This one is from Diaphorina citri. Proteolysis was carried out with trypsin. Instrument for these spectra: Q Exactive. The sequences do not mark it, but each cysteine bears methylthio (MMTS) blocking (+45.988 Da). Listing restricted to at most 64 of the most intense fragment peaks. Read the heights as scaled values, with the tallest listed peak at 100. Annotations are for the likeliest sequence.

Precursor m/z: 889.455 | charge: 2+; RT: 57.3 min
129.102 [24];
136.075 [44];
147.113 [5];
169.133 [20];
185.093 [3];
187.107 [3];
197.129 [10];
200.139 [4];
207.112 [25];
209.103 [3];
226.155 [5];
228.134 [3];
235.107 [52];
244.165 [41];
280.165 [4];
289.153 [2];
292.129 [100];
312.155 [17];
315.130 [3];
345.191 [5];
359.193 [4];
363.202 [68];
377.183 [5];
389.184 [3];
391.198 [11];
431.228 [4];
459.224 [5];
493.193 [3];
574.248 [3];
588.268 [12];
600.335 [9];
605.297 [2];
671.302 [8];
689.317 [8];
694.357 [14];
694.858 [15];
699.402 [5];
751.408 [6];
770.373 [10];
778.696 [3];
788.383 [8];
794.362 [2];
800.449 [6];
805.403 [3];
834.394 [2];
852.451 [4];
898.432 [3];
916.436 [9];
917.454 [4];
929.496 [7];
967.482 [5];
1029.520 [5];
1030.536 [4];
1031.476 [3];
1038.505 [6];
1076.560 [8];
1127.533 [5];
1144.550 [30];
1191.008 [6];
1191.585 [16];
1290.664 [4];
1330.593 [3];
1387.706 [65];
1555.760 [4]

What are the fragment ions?
y1-H2O = 129.10, Imm-Y = 136.08, y1 = 147.11, int. VP-CO = 169.13, int. VP = 197.13, int. VQ-CO = 200.14, a2 = 207.11, y2-H2O = 226.16, int. VQ = 228.13, b2 = 235.11, y2 = 244.17, b3 = 292.13, int. PVD = 312.16, y3 = 359.19, a4 = 363.20, b4 = 391.20, int. PVDF = 459.22, int. DFET = 493.19, int. PVDFE = 588.27, y5 = 600.34, int. PVDFET = 689.32, y12²⁺ = 694.36, y12²⁺+i = 694.86, y6 = 699.40, y7 = 800.45, y8 = 929.50, y9 = 1076.56, y10 = 1191.59, y11 = 1290.66, y12 = 1387.71

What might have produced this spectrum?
{"YAGVPVDFETVQIDPK": "99%"}

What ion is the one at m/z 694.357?
m/z 694.357 is assigned as y12²⁺, that is, the last 12 residues (PVDFETVQIDPK), charge 2+.

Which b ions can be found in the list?
b2, b3 and b4.

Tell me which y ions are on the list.
y1, y2, y3, y5, y6, y7, y8, y9, y10, y11 and y12.